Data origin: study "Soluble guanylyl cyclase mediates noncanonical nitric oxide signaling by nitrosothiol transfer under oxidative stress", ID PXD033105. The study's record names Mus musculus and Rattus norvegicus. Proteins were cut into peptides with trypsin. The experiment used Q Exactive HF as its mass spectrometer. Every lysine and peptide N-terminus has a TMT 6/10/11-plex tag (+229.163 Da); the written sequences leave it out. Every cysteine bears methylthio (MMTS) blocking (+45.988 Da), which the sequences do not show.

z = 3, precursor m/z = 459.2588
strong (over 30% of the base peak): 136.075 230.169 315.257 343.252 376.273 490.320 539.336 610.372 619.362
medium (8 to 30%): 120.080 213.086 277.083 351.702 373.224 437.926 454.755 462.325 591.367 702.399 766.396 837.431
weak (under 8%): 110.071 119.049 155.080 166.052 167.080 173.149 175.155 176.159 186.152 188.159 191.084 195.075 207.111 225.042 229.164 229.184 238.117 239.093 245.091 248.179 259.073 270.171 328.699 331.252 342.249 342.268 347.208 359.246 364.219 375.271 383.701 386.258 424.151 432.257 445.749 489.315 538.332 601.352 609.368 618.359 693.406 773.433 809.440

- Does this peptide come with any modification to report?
  Yes; oxidation on M4.

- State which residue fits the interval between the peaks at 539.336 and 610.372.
  For a gap of 71.036, the match is alanine (A), with residue mass 71.037.

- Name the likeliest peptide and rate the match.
  LFEM(+15.99)AYK
Match confidence: 99%

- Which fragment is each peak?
  120.080 imm. F, 136.075 imm. Y, 230.169 cleaved tag, 259.073 internal EM(+15.99)-H2O, 270.171 y2 2+, 277.083 internal EM(+15.99), 315.257 a1, 343.252 b1, 359.246 y1-NH3, 376.273 y1, 424.151 internal FEM(+15.99), 437.926 p-CH4SO 3+, 462.325 a2, 490.320 b2, 539.336 y2, 591.367 a3, 601.352 b3-H2O, 610.372 y3, 619.362 b3, 693.406 y4-CH4SO, 702.399 b4-CH4SO, 766.396 b4, 773.433 b5-CH4SO, 809.440 a5, 837.431 b5

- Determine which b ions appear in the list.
  b1, b2, b3, b4 and b5.

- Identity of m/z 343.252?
  You are looking at b1 at m/z 343.252, which corresponds to the first residue (L), charge 1+.

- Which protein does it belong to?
  Stress-70 protein, mitochondrial (Hspa9, P38647, Mus musculus), residues 647 to 653 (shared; other genes: 1).